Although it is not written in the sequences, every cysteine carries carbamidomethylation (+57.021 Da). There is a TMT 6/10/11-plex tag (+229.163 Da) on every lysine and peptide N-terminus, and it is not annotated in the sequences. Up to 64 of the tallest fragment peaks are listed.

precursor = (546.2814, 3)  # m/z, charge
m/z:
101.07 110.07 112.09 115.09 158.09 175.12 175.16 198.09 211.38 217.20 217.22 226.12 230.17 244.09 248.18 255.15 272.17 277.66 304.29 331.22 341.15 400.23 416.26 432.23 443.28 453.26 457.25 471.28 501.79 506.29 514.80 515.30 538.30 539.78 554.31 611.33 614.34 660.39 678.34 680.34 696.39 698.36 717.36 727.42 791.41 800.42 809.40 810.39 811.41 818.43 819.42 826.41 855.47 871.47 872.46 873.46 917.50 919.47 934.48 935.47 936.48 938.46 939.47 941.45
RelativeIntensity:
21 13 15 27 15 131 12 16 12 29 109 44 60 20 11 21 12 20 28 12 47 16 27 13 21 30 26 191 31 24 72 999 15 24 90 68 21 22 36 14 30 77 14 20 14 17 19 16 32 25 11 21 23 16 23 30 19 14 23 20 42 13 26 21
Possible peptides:
* GPSPQDQSGPGGAPR [99%]
PTMs: only the fixed ones; Elemental formula: C65[13C]4H110N21[15N]O24; Monoisotopic mass: 1635.8168 Da; Share of listed intensity explained: 34%; Bonds covered: 10 of 14; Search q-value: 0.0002; Species: Rattus norvegicus; Measured neutral mass: 1635.822 Da; Residues the ladder does not order: G1-S3, P4-Q5, G12-A13
What each peak is: 175.12 -> y1, 272.17 -> y2, 400.23 -> y4, 457.25 -> y5, 554.31 -> y6, 277.66 -> y6 2+, 611.33 -> y7, 698.36 -> y8, 826.41 -> y9, 941.45 -> y10, 471.28 -> b3, 696.39 -> b5, 939.47 -> b7, 158.09 -> y1-NH3, 255.15 -> y2-NH3, 809.40 -> y9-NH3, 453.26 -> b3-H2O, 443.28 -> a3, 226.12 -> internal GAP, 341.15 -> internal PQD, 101.07 -> immonium Q, 112.09 -> immonium R-NH3, 230.17 -> cleaved tag

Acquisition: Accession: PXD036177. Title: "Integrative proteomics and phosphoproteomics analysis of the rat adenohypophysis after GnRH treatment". Organism: Rattus norvegicus. Sample details: material: adenohypophysis; multiplexed conditions: negative control and GnRH (gonadorelin) treated. Peptides were generated by digestion with trypsin. Fragmentation: HCD; instrument: Q Exactive HF.